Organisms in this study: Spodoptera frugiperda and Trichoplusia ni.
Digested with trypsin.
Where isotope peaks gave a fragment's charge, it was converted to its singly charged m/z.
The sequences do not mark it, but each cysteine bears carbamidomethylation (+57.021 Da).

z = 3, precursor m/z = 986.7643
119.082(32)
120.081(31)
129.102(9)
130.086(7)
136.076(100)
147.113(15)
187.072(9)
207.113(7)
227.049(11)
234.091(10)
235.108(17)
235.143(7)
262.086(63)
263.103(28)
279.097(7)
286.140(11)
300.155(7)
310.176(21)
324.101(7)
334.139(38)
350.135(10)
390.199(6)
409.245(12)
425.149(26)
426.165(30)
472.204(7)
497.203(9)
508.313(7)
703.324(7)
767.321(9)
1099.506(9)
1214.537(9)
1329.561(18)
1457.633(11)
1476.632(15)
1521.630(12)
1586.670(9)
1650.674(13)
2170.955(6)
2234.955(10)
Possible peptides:
#1 TCYVSIGEVDAIEGCGTEHLTM[Oxidation]ENEK [90%]
Mods: oxidation on M22; Calculated monoisotopic mass: 2957.2729 Da; Precursor mass error: -0.6 ppm; Share of listed intensity explained: 51%; Bonds covered: 8 of 25; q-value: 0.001; Observed mass: 2957.271 Da; Residues whose order the peaks leave open: T1-C2, V4-I6, G7-I12, G14-L20, T21-E23, N24-E25
Fragment matches:
147.113  y1
390.199  y3
767.321  y6
1521.630  y13
1650.674  y14
2234.955  y20
262.086  b2
425.149  b3
129.102  y1-H2O
130.086  y1-NH3
703.324  y6-CH4SO
1457.633  y13-CH4SO
1586.670  y14-CH4SO
2170.955  y20-CH4SO
234.091  a2
187.072  internal-GE
286.140  internal-GEV
300.155  internal-IGE
324.101  internal-CY
136.076  immonium Y